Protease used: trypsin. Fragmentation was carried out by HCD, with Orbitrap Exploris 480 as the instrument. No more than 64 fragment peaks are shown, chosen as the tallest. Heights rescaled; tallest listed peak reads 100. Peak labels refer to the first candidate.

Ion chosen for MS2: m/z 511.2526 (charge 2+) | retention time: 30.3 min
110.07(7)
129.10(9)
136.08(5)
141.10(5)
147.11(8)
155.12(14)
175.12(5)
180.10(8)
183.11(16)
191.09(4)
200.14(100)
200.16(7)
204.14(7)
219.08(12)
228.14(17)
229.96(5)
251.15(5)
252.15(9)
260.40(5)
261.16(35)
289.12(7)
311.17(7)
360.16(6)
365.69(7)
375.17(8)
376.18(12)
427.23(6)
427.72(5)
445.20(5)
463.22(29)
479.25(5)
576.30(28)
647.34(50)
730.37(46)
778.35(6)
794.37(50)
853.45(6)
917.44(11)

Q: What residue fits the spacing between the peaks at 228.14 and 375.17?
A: With a residue mass of 147.04, methionine (M) with oxidation matches the gap of 147.03.

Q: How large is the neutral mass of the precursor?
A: (m/z − 1.00728) × 2 = 1020.491 Da.

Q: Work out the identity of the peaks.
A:
147.11 → y1 +K
204.14 → y2 +G
261.16 → y3 +G
376.18 → y4 +D
463.22 → y5 +S
576.30 → y6 +L
647.34 → y7 +A
794.37 → y8 +M[Oxidation]
228.14 → b2 +NI
375.17 → b3 +M[Oxidation]
129.10 → y1-18
445.20 → y5-18
200.14 → a2
191.09 → internal M[Oxidation]A-28
219.08 → internal M[Oxidation]A

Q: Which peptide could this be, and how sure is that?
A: NIM[Oxidation]ALSDGGK (confidence 99%)

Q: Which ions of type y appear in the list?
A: y1, y2, y3, y4, y5, y6, y7 and y8.

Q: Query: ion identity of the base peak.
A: The peak at m/z 200.14 comes from a2, that is, the first 2 residues (NI), charge 1+, minus CO.